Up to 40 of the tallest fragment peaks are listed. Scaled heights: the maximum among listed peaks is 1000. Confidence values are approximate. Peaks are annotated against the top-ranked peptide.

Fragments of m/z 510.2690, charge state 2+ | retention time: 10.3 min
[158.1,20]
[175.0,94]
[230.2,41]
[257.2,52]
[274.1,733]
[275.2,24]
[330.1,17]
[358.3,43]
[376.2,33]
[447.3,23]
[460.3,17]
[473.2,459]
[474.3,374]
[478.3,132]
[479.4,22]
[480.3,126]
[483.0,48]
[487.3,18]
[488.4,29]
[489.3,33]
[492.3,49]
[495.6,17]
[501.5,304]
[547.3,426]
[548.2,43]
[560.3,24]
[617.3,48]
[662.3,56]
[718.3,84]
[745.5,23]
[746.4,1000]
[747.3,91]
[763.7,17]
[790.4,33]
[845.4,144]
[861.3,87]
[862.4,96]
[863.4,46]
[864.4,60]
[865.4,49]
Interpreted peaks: 158.1 is y1-NH3, 175.0 is y1, 257.2 is y2-NH3, 274.1 is y2, 330.1 is a1, 358.3 is b1, 460.3 is y4, 473.2 is b2, 501.5 is p-H2O++, 547.3 is y5, 548.2 is y5 13C, 560.3 is b3, 617.3 is b4, 662.3 is y6, 718.3 is a5, 746.4 is b5, 747.3 is b5 13C, 845.4 is b6
Candidate peptides:
#1 (tmt)-QDSGEVR | 0.99
Modified residues: a TMT 6/10/11-plex tag on the N-terminus
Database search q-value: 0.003
From protein: Eukaryotic translation initiation factor 5A-1 (Eif5a, P63242)
Peptide ends: one end was not made by the enzyme
Residues whose order the peaks leave open: none

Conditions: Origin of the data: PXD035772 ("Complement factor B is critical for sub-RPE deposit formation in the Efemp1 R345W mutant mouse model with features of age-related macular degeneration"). Sample from Mus musculus. The sample was digested using trypsin. Peptides were fragmented with CID and the spectra were recorded on Orbitrap Fusion Lumos. Fragments were measured at unit resolution, so match them within 0.5 m/z.